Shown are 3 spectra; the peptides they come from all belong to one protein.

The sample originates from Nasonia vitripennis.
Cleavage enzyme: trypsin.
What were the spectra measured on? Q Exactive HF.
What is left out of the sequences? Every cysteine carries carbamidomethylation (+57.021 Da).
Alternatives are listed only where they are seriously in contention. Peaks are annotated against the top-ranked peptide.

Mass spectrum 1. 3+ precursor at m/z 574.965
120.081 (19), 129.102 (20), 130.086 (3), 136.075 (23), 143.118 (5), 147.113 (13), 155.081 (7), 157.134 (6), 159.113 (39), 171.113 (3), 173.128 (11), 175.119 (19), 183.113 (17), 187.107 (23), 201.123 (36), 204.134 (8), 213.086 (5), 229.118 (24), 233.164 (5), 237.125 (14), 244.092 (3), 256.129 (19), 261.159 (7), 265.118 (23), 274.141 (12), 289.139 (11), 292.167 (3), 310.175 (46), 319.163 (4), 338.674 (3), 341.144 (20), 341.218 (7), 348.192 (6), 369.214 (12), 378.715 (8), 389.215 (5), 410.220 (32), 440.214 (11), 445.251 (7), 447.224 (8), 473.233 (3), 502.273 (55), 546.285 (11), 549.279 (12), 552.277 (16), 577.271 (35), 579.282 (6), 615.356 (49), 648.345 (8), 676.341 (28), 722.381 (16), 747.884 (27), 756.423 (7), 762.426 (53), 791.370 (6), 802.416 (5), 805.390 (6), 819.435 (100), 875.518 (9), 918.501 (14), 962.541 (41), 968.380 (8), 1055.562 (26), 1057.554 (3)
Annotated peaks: y1 (175.119) | y3 (389.215) | y4 (552.277) | y6 (722.381) | y7 (819.435) | y7++ (410.220) | y8 (918.501) | y9 (1055.562) | y13++ (747.884) | b2 (229.118) | b7 (805.390) | y7-NH3 (802.416) | a2 (201.123) | internal PDQ (341.144) | internal PDQV (440.214) | internal PDQVH (577.271) | internal PDQVHV (676.341) | immonium Y (136.075)
Match: IDPDQVHVPGIYVDR [very strong, 99%]

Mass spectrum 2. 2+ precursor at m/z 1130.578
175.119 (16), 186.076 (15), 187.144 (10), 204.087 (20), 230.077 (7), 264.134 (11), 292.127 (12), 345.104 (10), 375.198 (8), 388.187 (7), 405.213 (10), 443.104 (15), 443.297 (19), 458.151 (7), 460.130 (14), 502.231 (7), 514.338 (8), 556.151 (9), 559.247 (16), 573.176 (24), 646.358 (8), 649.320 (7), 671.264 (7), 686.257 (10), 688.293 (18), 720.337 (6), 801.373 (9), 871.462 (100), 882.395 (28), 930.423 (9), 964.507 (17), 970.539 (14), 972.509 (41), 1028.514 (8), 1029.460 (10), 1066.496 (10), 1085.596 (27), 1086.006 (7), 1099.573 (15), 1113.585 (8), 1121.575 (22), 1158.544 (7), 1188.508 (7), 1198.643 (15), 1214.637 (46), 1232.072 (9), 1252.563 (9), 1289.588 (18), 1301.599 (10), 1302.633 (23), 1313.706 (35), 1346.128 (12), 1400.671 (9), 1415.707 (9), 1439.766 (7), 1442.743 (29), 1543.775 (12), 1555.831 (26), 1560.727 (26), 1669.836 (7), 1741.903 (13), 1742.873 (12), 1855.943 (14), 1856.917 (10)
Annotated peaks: y1 (175.119) | y3 (375.198) | y8 (871.462) | y9 (972.509) | y10 (1085.596) | y11 (1214.637) | y12 (1313.706) | y13 (1442.743) | y14 (1555.831) | y16 (1741.903) | y17 (1855.943) | b2 (292.127) | b3 (405.213) | b3-NH3 (388.187) | b4-NH3 (502.231) | b5-NH3 (559.247) | b6-NH3 (688.293) | b7-NH3 (801.373) | b8-NH3 (930.423) | a2 (264.134) | precursor-H2O++ (1121.575)
Match: QYLNGELEVELTPQGTLAER [very strong, 99%]

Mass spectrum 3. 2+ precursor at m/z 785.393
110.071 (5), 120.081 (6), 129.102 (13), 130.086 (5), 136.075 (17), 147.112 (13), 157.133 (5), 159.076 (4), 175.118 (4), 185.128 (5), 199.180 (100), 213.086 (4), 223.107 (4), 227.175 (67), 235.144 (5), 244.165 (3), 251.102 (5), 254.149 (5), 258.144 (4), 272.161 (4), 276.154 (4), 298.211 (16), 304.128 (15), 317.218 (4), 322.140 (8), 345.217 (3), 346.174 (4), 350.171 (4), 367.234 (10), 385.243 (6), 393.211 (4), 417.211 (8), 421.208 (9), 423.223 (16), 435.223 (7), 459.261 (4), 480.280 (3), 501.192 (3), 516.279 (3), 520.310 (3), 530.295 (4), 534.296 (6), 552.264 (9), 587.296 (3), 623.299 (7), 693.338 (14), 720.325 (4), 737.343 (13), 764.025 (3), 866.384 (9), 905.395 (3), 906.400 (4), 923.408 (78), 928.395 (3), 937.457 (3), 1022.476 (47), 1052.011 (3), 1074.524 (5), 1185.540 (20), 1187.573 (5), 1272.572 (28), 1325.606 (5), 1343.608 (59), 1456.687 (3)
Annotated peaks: y1 (147.112) | y2 (276.154) | y3 (423.223) | y4 (552.264) | y5 (623.299) | y6 (737.343) | y7 (866.384) | y8 (923.408) | y9 (1022.476) | y10 (1185.540) | y11 (1272.572) | y12 (1343.608) | y13 (1456.687) | b2 (227.175) | b3 (298.211) | b4 (385.243) | y1-H2O (129.102) | y1-NH3 (130.086) | y2-H2O (258.144) | y8-H2O (905.395) | y12-H2O (1325.606) | b4-H2O (367.234) | b5-H2O (530.295) | a2 (199.180) | internal IA-CO (157.133) | internal AS (159.076) | internal IA (185.128) | internal SY-CO (223.107) | internal SY (251.102) | internal IAS-H2O (254.149) | internal IAS (272.161) | internal ASY-H2O (304.128) | internal ASY (322.140) | internal SYV (350.171) | internal ASYV (421.208) | internal IASY (435.223) | immonium F (120.081) | immonium Y (136.075)
Match: IIASYVGENAEFEK [very strong, 99%]

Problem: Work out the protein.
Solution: Succinyl-CoA:3-ketoacid-coenzyme A transferase (A0A7M7LMG6).

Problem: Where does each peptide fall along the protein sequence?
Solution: IIASYVGENAEFEK (129-142), QYLNGELEVELTPQGTLAER (143-162), IDPDQVHVPGIYVDR (272-286).

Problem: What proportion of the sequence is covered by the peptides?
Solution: Sequence coverage is 9% (49 of 541 residues).